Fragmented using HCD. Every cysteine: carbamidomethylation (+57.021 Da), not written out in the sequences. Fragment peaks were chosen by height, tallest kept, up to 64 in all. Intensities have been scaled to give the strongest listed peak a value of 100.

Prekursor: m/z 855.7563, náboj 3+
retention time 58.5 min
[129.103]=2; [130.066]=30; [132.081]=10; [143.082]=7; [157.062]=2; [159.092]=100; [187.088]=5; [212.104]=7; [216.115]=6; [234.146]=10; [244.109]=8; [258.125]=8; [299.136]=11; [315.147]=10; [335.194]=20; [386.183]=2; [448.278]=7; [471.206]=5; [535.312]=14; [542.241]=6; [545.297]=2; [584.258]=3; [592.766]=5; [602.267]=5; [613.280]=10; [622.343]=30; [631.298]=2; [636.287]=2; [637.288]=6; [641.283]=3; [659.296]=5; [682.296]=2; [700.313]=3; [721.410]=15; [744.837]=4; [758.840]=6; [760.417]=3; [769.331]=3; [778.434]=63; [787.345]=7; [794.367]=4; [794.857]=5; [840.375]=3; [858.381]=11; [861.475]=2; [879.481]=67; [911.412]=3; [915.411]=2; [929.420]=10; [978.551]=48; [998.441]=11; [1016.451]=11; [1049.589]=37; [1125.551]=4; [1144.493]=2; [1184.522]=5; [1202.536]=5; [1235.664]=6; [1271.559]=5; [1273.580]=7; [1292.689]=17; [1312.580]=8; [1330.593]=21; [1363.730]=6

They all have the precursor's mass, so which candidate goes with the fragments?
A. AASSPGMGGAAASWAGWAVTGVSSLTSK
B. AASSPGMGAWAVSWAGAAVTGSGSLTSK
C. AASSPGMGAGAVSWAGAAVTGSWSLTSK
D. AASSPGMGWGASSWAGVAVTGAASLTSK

Final answer: A, AASSPGMGGAAASWAGWAVTGVSSLTSK.

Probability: 0.99
Identified fragments: 129.103 -> y1-H2O | 143.082 -> b2 | 212.104 -> b3-H2O | 216.115 -> internal GW-CO | 234.146 -> y2 | 244.109 -> internal GW | 258.125 -> internal WA | 299.136 -> b4-H2O | 315.147 -> internal WAG | 335.194 -> y3 | 386.183 -> internal AGWA | 448.278 -> y4 | 471.206 -> internal PGMGGA | 535.312 -> y5 | 584.258 -> b7-H2O | 602.267 -> b7 | 622.343 -> y6 | 721.410 -> y7 | 760.417 -> y8-H2O | 769.331 -> b10-H2O | 778.434 -> y8 | 787.345 -> b10 | 840.375 -> b11-H2O | 858.381 -> b11 | 861.475 -> y9-H2O | 879.481 -> y9 | 911.412 -> b12-H2O | 929.420 -> b12 | 978.551 -> y10 | 998.441 -> b13-H2O | 1016.451 -> b13 | 1049.589 -> y11 | 1184.522 -> b14-H2O | 1202.536 -> b14 | 1235.664 -> y12 | 1273.580 -> b15 | 1292.689 -> y13 | 1312.580 -> b16-H2O | 1330.593 -> b16 | 1363.730 -> y14